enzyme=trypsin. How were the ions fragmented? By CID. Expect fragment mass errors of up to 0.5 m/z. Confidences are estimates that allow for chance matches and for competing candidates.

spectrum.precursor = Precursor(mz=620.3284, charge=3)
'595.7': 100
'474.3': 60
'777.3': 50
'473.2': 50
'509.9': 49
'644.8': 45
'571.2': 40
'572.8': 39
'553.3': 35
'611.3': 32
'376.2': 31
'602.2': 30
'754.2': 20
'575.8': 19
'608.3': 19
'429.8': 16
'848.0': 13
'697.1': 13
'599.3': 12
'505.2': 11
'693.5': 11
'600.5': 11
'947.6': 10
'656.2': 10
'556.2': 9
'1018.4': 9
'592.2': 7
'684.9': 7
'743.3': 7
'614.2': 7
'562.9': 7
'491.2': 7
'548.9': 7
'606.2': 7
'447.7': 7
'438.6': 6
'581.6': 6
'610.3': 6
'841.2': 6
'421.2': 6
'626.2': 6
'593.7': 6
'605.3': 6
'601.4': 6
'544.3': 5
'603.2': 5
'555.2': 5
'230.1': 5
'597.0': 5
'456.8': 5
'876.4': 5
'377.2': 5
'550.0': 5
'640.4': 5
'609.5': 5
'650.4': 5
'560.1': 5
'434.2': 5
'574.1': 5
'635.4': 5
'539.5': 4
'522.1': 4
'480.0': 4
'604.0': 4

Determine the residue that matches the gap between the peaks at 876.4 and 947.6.
The residue mass of alanine (A) is 71.0, which matches the gap of 71.2.

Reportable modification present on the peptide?
Yes; a TMT 6/10/11-plex tag on the N-terminus, phosphorylation on S12 and a TMT 6/10/11-plex tag on K14.

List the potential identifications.
1. (tmt)-SPLVSYAASGGS(ph)PK(tmt)	secure

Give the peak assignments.
m/z 376.2: y1 +K(tmt)
m/z 473.2: y2 +P
m/z 640.4: y3 +S(ph)
m/z 697.1: y4 +G
m/z 754.2: y5 +G
m/z 841.2: y6 +S
m/z 456.8: y7²⁺ +A
m/z 626.2: b4
m/z 876.4: b6 +SY
m/z 947.6: b7 +A
m/z 474.3: b7²⁺
m/z 1018.4: b8 +A
m/z 509.9: b8²⁺
m/z 553.3: b9²⁺ +S
m/z 610.3: b11²⁺ +GG
m/z 599.3: y4-H3PO4
m/z 656.2: y5-H3PO4
m/z 743.3: y6-H3PO4
m/z 572.8: b10-H2O²⁺
m/z 644.8: b12-H3PO4²⁺
m/z 693.5: b13-H3PO4²⁺
m/z 608.3: b4-H2O or y10-H2O²⁺
m/z 377.2: y1 iso1

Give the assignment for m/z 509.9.
The annotation at m/z 509.9 is b8²⁺, which stands for the first 8 residues (SPLVSYAA), charge 2+.

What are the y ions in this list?
y1, y2, y3, y4, y5, y6 and y7.